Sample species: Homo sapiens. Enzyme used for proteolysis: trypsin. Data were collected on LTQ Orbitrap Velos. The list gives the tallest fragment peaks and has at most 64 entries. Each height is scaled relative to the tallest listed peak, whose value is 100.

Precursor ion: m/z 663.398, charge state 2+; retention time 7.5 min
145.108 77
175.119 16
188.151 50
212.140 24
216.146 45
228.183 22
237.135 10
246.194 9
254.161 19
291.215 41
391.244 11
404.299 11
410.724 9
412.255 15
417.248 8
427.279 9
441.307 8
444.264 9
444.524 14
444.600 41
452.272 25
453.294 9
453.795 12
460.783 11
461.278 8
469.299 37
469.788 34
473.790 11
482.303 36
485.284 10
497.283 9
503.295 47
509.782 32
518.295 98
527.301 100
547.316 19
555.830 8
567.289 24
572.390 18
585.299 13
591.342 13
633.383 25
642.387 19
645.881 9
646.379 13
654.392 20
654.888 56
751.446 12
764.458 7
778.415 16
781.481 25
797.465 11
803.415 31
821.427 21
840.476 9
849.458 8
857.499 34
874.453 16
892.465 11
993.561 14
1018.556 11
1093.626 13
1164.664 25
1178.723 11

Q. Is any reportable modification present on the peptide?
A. Yes, report an iTRAQ 4-plex tag on the N-terminus and an iTRAQ 4-plex tag on K9.

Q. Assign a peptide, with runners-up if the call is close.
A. (itraq4)-APRPTRPDK(itraq4)
Confidence in the match: 0.95

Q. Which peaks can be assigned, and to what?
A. [(518.295, "b8++"), (145.108, "intact tag"), (654.888, "parent-NH3++"), (188.151, "a1+"), (503.295, "y3+"), (216.146, "b1+"), (291.215, "y1+"), (469.299, "b3+"), (857.499, "y6+"), (509.782, "b8-NH3++"), (452.272, "b3-NH3+"), (567.289, "internal-PTRPD"), (654.392, "parent-H2O++"), (547.316, "y8-NH3++"), (254.161, "internal-PR"), (412.255, "b6++"), (1093.626, "y8-NH3+"), (1018.556, "b8-NH3+"), (460.783, "b7++"), (485.284, "y3-H2O+"), (840.476, "y6-NH3+"), (555.830, "y8++"), (441.307, "a3+")]

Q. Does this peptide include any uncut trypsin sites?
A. No site was missed.